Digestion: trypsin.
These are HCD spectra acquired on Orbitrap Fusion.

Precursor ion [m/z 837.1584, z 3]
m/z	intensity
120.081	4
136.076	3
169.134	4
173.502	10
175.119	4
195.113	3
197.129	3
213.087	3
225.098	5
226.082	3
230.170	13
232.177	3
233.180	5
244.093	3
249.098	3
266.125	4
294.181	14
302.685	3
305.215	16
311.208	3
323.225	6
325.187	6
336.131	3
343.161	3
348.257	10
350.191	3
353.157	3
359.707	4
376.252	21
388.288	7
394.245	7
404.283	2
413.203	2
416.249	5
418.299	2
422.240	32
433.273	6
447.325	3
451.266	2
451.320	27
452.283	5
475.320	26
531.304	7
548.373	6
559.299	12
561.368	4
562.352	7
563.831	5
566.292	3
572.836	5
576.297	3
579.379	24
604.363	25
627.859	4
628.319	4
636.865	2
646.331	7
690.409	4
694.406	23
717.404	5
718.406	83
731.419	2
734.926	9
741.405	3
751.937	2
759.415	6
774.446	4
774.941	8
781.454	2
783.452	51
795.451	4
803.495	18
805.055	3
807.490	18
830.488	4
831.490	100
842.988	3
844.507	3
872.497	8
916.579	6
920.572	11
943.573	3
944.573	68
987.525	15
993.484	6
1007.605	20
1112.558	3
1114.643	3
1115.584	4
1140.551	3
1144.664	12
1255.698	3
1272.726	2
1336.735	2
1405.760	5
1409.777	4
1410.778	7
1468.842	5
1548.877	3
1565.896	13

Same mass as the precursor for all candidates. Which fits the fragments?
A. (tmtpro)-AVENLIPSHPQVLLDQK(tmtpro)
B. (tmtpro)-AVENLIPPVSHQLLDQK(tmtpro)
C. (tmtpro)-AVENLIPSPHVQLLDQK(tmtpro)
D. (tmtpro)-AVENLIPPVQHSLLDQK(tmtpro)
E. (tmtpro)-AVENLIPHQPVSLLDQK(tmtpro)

Which one? D, (tmtpro)-AVENLIPPVQHSLLDQK(tmtpro). Compare the matched b and y ions: 16 for A, 19 for B, 17 for C, 22 for D and 18 for E.

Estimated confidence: 0.99
Interpreted peaks: 169.134 [internal-PV-CO], 195.113 [internal-PP], 197.129 [internal-PV], 225.098 [internal-HS], 226.082 [internal-EN-H2O], 244.093 [internal-EN], 266.125 [internal-QH], 294.181 [internal-PPV], 305.215 [tag ion], 325.187 [internal-PVQ], 343.161 [internal-VEN], 348.257 [a1], 353.157 [internal-QHS], 376.252 [b1], 422.240 [internal-PPVQ], 447.325 [a2], 451.266 [internal-HSLL], 451.320 [y1], 475.320 [b2], 559.299 [internal-PPVQH], 561.368 [y2-H2O], 562.352 [y2-NH3], 563.831 [y7-H2O 2+], 572.836 [y7 2+], 579.379 [y2], 604.363 [b3], 627.859 [y8-H2O 2+], 636.865 [y8 2+], 646.331 [internal-PPVQHS], 690.409 [a4], 694.406 [y3], 718.406 [b4], 734.926 [y10 2+], 751.937 [b11 2+], 774.446 [y11-H2O 2+], 774.941 [y11-NH3 2+], 783.452 [y11 2+], 795.451 [b12 2+], 803.495 [a5], 807.490 [y4], 831.490 [b5], 842.988 [b13-H2O 2+], 916.579 [a6], 920.572 [y5], 944.573 [b6], 1007.605 [y6], 1144.664 [y7], 1255.698 [y8-NH3], 1272.726 [y8], 1468.842 [y10], 1548.877 [y11-NH3], 1565.896 [y11]